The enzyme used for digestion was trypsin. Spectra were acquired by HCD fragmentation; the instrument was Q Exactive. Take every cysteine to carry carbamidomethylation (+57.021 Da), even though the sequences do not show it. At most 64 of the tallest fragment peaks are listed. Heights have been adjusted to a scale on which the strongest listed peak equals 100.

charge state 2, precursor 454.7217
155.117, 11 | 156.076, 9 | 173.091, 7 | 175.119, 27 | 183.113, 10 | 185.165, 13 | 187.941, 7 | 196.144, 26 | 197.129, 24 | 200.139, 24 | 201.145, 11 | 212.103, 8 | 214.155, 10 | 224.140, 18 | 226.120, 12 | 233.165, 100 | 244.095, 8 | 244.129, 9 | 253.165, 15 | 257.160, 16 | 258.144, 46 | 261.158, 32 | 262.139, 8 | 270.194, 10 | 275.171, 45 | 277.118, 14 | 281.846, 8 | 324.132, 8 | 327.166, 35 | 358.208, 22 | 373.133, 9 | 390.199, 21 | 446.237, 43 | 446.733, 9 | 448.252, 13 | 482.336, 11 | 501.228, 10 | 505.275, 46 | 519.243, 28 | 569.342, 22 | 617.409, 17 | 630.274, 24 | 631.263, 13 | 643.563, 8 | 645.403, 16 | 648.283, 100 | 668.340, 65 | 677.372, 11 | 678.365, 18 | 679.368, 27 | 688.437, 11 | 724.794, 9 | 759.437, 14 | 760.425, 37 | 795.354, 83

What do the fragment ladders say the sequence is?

The neutral mass of the precursor (m/z 454.7217, 2+) is 907.429 Da.

y series read C-terminus first; origin at water plus a proton (19.018):
y2 275.171: +256.153 = a gap that could be K + Q
y? 648.283: +373.112 = a gap, not read here
y? 795.354: +147.071 = F
Going from the last y ion to the whole peptide (MH+): 113.08 = L/I

b series (read from the N-terminus; start 1.007, a proton):
b2 261.158: +260.151 = a gap that could be F + L/I
b3 390.199: +129.041 = E
b4 519.243: +129.044 = E
From: last b ion; to: whole peptide (MH+ - H2O); difference: 371.18 = a gap, not read here

The complement of y 275.171 lies 115.03 from b 519.243: D

These steps get as far as LFEED[gap 256.153], leaving the gaps open. L is written for L/I.

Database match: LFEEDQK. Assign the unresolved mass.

- QK: calculated 256.154, observed 256.153
Total: 907.429 Da calculated, 907.429 Da from the precursor.

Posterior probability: 99%
Interpreted peaks: y2 at 275.171; y5 at 648.283; y6 at 795.354; b2 at 261.158; b3 at 390.199; b4 at 519.243; y2-H2O at 257.160; y2-NH3 at 258.144; y5-H2O at 630.274; y5-NH3 at 631.263; b4-H2O at 501.228; a2 at 233.165; internal EDQ at 373.133